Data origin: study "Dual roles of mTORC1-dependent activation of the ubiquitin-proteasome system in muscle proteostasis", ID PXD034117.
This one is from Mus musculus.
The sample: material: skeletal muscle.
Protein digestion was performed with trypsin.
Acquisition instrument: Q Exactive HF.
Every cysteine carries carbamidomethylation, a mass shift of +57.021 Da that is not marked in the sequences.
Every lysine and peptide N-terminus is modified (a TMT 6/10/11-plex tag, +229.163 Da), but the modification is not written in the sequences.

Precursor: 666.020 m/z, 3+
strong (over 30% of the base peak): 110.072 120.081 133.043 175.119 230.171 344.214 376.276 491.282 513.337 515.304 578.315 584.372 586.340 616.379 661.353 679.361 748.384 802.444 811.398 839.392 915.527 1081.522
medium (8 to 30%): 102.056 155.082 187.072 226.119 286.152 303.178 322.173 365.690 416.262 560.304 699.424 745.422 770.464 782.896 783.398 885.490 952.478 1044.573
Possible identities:
#1 NFSTCLELGESLLQR: 0.99
Modifications: only the fixed ones; Formula: C83[13C]4H143N22[15N]O28S; Monoisotopic mass: 1995.0298 Da; Matched intensity: 64%; Bond coverage: 13 of 14; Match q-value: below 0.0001; Precursor neutral mass: 1995.038 Da; Residues the ladder does not order: S11-L12
Annotated peaks: 175.119 y1, 303.178 y2, 416.262 y3, 616.379 y5, 745.422 y6, 802.444 y7, 915.527 y8, 1044.573 y9, 344.214 b1, 491.282 b2, 578.315 b3, 679.361 b4, 839.392 b5, 952.478 b6, 1081.522 b7, 286.152 y2-NH3, 560.304 b3-H2O, 661.353 b4-H2O, 811.398 a5, 187.072 int(GE), 102.056 E immonium, 120.081 F immonium, 133.043 C(cam) immonium, 230.171 cleaved tag